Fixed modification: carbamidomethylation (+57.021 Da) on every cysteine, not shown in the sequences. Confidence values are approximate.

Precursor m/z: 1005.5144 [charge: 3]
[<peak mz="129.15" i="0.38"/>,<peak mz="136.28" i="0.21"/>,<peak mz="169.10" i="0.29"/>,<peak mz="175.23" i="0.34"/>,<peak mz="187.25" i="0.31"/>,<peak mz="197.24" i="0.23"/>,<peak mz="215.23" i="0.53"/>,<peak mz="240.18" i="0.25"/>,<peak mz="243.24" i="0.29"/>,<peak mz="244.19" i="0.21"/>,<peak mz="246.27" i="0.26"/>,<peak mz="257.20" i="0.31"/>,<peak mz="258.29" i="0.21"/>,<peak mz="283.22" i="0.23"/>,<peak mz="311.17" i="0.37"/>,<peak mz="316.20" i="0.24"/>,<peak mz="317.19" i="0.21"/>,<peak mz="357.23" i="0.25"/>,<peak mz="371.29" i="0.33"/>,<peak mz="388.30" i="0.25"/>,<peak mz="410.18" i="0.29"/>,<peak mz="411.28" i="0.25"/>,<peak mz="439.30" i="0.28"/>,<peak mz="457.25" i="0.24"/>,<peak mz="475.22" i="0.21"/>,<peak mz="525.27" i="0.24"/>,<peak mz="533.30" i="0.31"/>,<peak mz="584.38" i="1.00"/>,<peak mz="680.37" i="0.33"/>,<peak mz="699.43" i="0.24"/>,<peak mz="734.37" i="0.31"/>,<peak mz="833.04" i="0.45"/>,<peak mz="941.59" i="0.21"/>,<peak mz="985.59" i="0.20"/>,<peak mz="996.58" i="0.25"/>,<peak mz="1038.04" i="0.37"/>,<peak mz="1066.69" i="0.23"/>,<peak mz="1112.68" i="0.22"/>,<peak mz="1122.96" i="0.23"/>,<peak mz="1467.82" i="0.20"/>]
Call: IEQQAAELGWEALHQQLQEIDPVAAAR
Chance of being right: 99%
Elemental formula: C132H208N38O43
Theoretical neutral mass: 3013.5257 Da
Matched intensity: 33%
Bonds covered: 10 of 26
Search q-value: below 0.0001
Neutral mass: 3013.521 Da
Assigned peaks:
175.23 y1+ +R
246.27 y2+ +A
388.30 y4+ +AA
584.38 y6+ +PV
699.43 y7+ +D
941.59 y9+ +EI
1066.69 y19++
1122.96 y20++ +L
243.24 b2+ +IE
371.29 b3+ +Q
215.23 a2+

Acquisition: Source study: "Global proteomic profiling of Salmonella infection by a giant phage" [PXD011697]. Digestion protease: trypsin. Acquisition instrument: Orbitrap Fusion Lumos. The fragment scans are low resolution (about ±0.5 m/z).